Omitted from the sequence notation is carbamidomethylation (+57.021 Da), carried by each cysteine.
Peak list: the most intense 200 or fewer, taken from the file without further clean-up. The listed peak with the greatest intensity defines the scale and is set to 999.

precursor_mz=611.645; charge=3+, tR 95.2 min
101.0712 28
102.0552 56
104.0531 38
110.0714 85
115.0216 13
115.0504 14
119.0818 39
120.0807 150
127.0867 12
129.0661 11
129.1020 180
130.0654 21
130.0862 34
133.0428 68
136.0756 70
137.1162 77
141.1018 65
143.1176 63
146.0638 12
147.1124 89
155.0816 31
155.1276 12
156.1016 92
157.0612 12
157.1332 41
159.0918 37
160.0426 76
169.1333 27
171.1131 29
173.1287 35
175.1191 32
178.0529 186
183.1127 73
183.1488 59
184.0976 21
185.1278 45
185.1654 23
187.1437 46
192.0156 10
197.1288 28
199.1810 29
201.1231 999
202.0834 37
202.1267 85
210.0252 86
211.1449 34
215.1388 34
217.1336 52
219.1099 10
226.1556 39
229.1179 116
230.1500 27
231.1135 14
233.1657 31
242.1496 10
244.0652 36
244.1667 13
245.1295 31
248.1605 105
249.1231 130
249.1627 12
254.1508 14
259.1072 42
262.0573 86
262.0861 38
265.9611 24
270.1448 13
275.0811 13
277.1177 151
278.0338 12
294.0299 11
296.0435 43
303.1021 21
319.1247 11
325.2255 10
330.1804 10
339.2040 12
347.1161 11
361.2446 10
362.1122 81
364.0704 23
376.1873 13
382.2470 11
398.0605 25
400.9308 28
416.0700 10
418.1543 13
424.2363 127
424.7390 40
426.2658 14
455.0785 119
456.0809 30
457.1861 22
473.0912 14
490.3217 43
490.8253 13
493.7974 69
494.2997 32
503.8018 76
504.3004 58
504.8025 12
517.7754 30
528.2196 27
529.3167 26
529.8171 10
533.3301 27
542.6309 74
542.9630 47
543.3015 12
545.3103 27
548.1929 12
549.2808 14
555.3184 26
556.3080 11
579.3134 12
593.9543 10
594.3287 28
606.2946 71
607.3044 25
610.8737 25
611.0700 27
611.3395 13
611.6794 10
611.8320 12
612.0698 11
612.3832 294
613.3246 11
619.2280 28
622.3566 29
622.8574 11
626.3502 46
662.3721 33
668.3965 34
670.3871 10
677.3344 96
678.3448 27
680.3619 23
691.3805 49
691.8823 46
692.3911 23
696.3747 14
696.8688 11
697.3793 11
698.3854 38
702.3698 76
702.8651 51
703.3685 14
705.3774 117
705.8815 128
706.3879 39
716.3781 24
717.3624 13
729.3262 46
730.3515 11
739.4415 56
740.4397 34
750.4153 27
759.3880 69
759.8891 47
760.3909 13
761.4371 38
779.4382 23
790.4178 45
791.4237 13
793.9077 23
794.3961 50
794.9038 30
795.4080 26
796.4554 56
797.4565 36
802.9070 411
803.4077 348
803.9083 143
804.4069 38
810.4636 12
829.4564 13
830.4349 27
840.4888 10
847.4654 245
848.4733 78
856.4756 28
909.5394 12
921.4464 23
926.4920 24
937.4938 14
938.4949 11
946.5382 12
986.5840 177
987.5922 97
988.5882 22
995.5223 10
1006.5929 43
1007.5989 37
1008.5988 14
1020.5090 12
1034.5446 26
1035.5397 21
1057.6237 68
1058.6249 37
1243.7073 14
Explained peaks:
  147.1124 y1 +K
  248.1605 y2 +T
  361.2446 y3 +I
  533.3301 y5 +TA
  662.3721 y6 +E
  761.4371 y7 +V
  986.5840 y9 +PK
  493.7974 y9^2+
  1057.6237 y10 +A
  529.3167 y10^2+
  1243.7073 y11 +W
  622.3566 y11^2+
  702.3698 y12^2+ +C
  759.3880 y13^2+ +N
  802.9070 y14^2+ +S
  229.1179 b2 +DI
  129.1020 y1-H2O
  130.0862 y1-NH3
  230.1500 y2-H2O
  793.9077 y14-H2O^2+
  794.3961 y14-NH3^2+
  201.1231 a2
  325.2255 int(PKV)
  362.1122 int(SNC)
  418.1543 int(CWA)
  548.1929 int(SNCW)
  626.3502 int(PKVETA)
  102.0552 imm(E)
  133.0428 imm(C(cam))
  159.0918 imm(W)
  202.1267 a2 M+1
  249.1627 y2 M+1
  494.2997 y9^2+ M+1
  529.8171 y10^2+ M+1
  622.8574 y11^2+ M+1
  702.8651 y12^2+ M+1
  703.3685 y12^2+ M+2
  759.8891 y13^2+ M+1
  760.3909 y13^2+ M+2
  794.9038 y14-NH3^2+ M+1
  795.4080 y14-NH3^2+ M+2
  803.4077 y14^2+ M+1
  803.9083 y14^2+ M+2
  804.4069 y14^2+ M+3
  987.5922 y9 M+1
  988.5882 y9 M+2
  1058.6249 y10 M+1
Best candidate: DISNCWAPKVETAITK
Estimated confidence: 99%
Modified residues: only the fixed ones
Elemental formula: C80H129N21O26S
Intensity explained: 40%
Cleavages seen: 12 of 15
Observed mass: 1831.913 Da
Order taken from the database: D1-I2, P8-K9, T12-A13

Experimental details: This one is from Homo sapiens. Sample conditions: material: UPS1 protein standard spike-in; dose: 600 fmol UPS1; method: Q Exactive shotgun LC-MS/MS. Proteins were subjected to digestion with trypsin. Fragment ions were generated by HCD.